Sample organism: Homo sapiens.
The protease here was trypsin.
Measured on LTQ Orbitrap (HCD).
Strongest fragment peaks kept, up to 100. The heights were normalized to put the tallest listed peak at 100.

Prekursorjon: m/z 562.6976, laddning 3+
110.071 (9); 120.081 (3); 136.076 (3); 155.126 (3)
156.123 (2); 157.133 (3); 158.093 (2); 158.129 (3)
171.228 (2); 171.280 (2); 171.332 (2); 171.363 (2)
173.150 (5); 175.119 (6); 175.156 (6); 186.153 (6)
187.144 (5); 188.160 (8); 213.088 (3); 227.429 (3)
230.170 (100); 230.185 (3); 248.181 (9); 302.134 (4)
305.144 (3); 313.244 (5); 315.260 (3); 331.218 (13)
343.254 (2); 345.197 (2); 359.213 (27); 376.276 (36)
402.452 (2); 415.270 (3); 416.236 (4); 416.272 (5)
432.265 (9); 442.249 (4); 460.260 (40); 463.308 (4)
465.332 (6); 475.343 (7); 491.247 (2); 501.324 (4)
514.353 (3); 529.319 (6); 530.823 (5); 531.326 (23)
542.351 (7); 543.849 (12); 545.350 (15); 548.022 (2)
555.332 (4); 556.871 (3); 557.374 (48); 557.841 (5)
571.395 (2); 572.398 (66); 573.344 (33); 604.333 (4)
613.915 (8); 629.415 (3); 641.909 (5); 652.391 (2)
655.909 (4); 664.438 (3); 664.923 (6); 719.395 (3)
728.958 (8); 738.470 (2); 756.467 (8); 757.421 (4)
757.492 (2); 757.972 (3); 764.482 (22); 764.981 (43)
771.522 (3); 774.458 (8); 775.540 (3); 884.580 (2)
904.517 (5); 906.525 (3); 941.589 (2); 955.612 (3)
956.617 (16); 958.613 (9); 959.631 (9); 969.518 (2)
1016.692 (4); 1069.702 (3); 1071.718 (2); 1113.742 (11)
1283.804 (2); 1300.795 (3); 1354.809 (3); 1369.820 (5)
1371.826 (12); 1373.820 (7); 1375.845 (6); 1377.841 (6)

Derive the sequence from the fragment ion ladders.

Precursor m/z 562.6976 at 3+ works out to 1685.071 Da neutral mass.

y series, read from the C-terminus, starting from water plus a proton (19.018):
y1 376.276: +357.258 = K(+229.16)
y2 475.343: +99.067 = V
y3 572.398: +97.055 = P
y5 1016.692: +444.294 = a gap consistent with K(+229.16) + S
y6 1113.742: +97.050 = P
Gap between the last y ion and the whole peptide (MH+): 572.34 = a gap that this step does not resolve

b ladder, read from the N-terminal end, beginning with a proton (1.007):
b1 359.213: +358.206 = E with the terminal +229.16
b2 460.260: +101.047 = T
b3 573.344: +113.084 = L/I

That gives (tmt)-ETLP{444.294}PVK(tmt); these steps do not settle the rest. Each L may be isoleucine.

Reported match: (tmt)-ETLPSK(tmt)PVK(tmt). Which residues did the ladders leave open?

444.294 = SK(tmt) (calculated 444.290)
Whole peptide: calculated 1685.070 Da, measured 1685.071.

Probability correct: 0.99
Marked peaks:
* 230.17 = cleaved tag
* 331.22 = a1+
* 359.21 = b1+
* 376.28 = y1+
* 432.27 = a2+
* 442.25 = b2-H2O+
* 460.26 = b2+
* 465.33 = y4++
* 475.34 = y2+
* 542.35 = int PSK(tmt)
* 545.35 = a3+
* 555.33 = b3-H2O+
* 557.37 = y6++
* 572.40 = y3+
* 573.34 = b3+
* 613.92 = y7++
* 652.39 = b4-H2O+
* 655.91 = b8++
* 664.44 = y8++
* 738.47 = int PSK(tmt)PV
* 1016.69 = y5+
* 1113.74 = y6+